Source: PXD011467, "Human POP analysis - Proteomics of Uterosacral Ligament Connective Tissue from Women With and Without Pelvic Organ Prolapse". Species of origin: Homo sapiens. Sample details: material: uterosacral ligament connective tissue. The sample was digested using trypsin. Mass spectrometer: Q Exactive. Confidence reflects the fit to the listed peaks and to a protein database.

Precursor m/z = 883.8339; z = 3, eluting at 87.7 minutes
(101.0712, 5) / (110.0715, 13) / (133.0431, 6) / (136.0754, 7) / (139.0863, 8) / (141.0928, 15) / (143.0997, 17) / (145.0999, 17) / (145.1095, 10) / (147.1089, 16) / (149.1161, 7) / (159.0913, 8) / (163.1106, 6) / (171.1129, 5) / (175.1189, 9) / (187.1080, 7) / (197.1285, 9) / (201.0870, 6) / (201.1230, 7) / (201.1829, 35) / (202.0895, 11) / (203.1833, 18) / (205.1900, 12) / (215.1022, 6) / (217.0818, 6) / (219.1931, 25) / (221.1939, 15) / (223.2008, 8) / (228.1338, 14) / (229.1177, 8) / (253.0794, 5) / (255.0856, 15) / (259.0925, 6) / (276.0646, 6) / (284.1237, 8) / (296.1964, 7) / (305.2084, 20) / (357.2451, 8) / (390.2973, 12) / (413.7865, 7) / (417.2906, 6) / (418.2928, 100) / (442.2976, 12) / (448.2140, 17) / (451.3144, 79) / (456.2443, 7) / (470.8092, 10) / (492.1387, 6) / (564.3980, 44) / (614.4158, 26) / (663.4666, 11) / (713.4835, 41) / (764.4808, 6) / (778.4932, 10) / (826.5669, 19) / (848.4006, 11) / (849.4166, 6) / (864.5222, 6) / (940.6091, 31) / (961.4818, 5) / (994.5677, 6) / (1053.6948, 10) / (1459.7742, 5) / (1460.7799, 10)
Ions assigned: y_1 +K[iTRAQ8plex] at 451.3144, y_2 +I at 564.3980, y_3 +V at 663.4666, y_4 +D at 778.4932, y_6 +SE at 994.5677, b_1 +[iTRAQ8plex]-L at 418.2928, b_3 +PV at 614.4158, b_4 +V at 713.4835, b_5 +I at 826.5669, b_7 +GG at 940.6091, b_8 +L at 1053.6948, a_1 at 390.2973, internal-IG at 171.1129, internal-DV-CO at 187.1080, internal-PV at 197.1285, internal-LD-CO at 201.1230, internal-DV at 215.1022, internal-SE at 217.0818, internal-IGG at 228.1338, internal-LD at 229.1177, internal-DC[Carbamidomethyl] at 276.0646, internal-PVV at 296.1964, internal-DC[Carbamidomethyl]SE at 492.1387, imm. C(cam) at 133.0431
ID: [iTRAQ8plex]-LPVVIGGLLDVDC[Carbamidomethyl]SEDVIK[iTRAQ8plex] (prob. 0.99)
PTMs: an iTRAQ 8-plex tag on the N-terminus, carbamidomethylation on C13 and an iTRAQ 8-plex tag on K19
Elemental formula: C104[13C]14H201N27[15N]2O36S
Theoretical neutral mass: 2648.4920 Da
Precursor error: -4.6 ppm
Explained intensity: 52%
Source protein: Clathrin heavy chain 1 (CLTC, Q00610)
Taxon: Homo sapiens
Neutral mass: 2648.480 Da
Residues the ladder does not order: P2-V3, L9-C13, S14-E15